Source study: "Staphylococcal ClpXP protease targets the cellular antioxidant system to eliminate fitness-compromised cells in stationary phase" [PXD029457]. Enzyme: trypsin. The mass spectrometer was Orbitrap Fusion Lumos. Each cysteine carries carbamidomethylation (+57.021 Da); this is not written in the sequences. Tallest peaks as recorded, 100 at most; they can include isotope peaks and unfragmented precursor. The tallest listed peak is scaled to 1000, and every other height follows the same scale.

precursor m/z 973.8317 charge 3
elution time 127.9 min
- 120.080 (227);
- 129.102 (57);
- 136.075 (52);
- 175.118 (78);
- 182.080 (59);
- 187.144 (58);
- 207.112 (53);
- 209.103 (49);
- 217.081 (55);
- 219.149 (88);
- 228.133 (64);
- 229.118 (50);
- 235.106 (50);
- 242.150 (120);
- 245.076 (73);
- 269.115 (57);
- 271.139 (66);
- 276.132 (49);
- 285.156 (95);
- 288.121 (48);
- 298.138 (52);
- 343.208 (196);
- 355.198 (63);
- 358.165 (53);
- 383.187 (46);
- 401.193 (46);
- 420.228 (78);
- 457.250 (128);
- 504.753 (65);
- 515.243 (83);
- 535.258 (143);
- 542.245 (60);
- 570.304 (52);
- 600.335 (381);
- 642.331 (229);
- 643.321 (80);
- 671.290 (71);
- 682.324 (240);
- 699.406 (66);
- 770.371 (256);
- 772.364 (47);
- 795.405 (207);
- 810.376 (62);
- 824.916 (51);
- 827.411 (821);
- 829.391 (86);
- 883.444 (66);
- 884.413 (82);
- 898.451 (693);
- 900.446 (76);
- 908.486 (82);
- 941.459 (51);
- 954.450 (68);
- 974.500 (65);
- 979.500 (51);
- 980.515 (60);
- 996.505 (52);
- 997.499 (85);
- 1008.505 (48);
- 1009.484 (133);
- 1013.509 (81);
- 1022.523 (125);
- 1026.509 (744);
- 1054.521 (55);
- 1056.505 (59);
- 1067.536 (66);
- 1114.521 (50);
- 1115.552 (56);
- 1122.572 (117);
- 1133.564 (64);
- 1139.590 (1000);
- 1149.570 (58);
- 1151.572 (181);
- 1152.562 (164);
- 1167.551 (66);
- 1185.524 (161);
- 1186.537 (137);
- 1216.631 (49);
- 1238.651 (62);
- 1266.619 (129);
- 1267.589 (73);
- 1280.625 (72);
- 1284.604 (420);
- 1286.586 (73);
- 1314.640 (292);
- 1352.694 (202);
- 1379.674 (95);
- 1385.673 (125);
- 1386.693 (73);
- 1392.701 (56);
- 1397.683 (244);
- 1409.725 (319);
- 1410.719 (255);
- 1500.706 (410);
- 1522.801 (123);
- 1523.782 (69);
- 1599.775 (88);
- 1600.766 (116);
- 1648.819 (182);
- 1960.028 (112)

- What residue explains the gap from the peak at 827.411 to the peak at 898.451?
  Gap of 71.040 observed, consistent with residue mass 71.037 for alanine (A).

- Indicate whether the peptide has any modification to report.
  The answer is no.

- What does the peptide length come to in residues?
  The peptide is 28 residues long.

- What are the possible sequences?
  ETGLNPSEIDEVIIGNVLQAGQGQNPAR
Match probability: 99%

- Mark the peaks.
  175.118 y1
343.208 y3
457.250 y4
642.331 y6
827.411 y8
898.451 y9
1026.509 y10
1139.590 y11
570.304 y11^2
1238.651 y12
1352.694 y13
1409.725 y14
1522.801 y15
288.121 b3
515.243 b5
941.459 b9
1056.505 b10
1185.524 b11
1284.604 b12
1397.683 b13
1009.484 y10-NH3
1122.572 y11-NH3
1392.701 y14-NH3
383.187 b4-H2O
810.376 b8-H2O
1267.589 b12-NH3
1379.674 b13-H2O
217.081 internal SE
228.133 internal LN
229.118 internal ID
242.150 internal LQ
245.076 internal DE
271.139 internal GNV
285.156 internal GLN
542.245 internal PSEID
671.290 internal PSEIDE
1186.537 b11 isotope
1410.719 y14 isotope

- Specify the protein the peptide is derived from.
  Probable acetyl-CoA acyltransferase (SAV0354, Q99WM3), residues 40 to 67.